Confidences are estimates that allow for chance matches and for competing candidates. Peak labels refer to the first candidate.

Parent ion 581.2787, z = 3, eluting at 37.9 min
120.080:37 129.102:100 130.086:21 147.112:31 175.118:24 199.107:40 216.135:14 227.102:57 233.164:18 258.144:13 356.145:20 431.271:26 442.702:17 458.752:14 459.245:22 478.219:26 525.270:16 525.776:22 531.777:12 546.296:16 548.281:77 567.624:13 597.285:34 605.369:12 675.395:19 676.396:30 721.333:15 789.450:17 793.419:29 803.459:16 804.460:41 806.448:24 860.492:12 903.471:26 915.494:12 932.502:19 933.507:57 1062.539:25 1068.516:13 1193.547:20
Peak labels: 147.112 y1 +K, 199.107 y3++ +SY, 1193.547 y10, 597.285 y10++, 129.102 y1-H2O, 130.086 y1-NH3, 120.080 imm. F
Match: ADFSKPPHNSYTSYK (60%)

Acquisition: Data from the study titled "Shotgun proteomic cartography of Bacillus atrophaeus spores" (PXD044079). Sampled organism(s): Bacillus atrophaeus ATCC 9372. The sample: strain: ATCC 9372; material: spores; extract: SDS-PAGE single band, trypsin digest. Proteins were subjected to digestion with trypsin. Analysis was carried out on Q Exactive HF.